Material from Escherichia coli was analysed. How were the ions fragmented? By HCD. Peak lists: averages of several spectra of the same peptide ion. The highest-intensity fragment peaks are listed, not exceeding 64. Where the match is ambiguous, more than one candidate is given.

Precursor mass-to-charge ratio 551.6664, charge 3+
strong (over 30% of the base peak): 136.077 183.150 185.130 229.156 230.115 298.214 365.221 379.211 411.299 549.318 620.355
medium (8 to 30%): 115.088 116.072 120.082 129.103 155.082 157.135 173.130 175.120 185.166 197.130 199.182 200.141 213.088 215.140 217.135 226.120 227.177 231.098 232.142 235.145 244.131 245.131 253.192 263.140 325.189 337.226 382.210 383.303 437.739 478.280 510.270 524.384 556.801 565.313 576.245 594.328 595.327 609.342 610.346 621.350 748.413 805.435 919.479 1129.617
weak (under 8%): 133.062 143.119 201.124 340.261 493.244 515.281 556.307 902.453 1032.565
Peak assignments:
ion	m/z
y1	175.120
y2	232.142
y3	379.211
y4	478.280
y5	549.318
y6	620.355
y7	748.413
y8	805.435
y9	919.479
y10	1032.565
y11	1129.617
y11 2+	565.313
b2	185.130
b3	298.214
b4	411.299
b5	524.384
y9-NH3	902.453
y11-NH3 2+	556.801
a2	157.135
a4	383.303
int. LL-CO	199.182
int. LL	227.177
int. PLN	325.189
int. LLL	340.261
int. PLNG	382.210
int. PLNGQ	510.270
immonium F	120.082
y6 13C	621.350
Proposed peptide: IALLLPLNGQAAVFGR [99%]
Mods: none
Formula: C77H129N21O19
Calculated mass: 1651.9774 Da
Share of listed intensity explained: 49%
Residues the ladder does not order: I1-A2